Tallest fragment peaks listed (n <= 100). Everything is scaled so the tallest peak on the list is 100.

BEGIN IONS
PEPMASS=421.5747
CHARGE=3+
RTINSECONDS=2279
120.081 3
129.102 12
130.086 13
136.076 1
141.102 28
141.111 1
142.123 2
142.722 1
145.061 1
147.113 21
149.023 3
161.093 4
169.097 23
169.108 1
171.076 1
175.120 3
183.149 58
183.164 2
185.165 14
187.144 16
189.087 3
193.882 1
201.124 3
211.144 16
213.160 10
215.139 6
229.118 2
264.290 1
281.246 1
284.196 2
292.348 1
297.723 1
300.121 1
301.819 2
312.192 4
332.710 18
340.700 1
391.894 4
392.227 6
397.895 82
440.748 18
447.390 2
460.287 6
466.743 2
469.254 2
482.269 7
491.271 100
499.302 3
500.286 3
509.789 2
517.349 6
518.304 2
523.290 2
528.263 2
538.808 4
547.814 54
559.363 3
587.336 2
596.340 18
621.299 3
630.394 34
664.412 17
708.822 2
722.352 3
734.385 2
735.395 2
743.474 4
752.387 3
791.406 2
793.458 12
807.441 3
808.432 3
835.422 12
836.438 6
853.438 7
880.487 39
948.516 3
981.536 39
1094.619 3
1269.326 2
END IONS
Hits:
1. APITSEFRKTI	0.99
Modifications: none | Calculated mass: 1261.7030 Da | Bonds covered: 7 of 10 | Source protein: AMMECR1-like protein (AMMECR1L, Q6DCA0) | Residues: 260-270 | Measured neutral mass: 1261.702 Da
Ion assignments: y4 517.349, y5 664.412, y5²⁺ 332.710, y6 793.458, y7 880.487, y7²⁺ 440.748, y8 981.536, y8²⁺ 491.271, y9 1094.619, y9²⁺ 547.814, y10²⁺ 596.340, y10³⁺ 397.895, b2 169.097, y2-H2O 215.139, y8-H2O²⁺ 482.269, y9-H2O²⁺ 538.808, y10-H2O²⁺ 587.336, a2 141.102, int. TS-CO 161.093, int. TS-H2O 171.076, int. PI-CO 183.149, int. TS 189.087, int. PI 211.144, int. PIT 312.192, int. PITSE 528.263, immonium F 120.081

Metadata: Sample from Homo sapiens. Acquired with HCD fragmentation.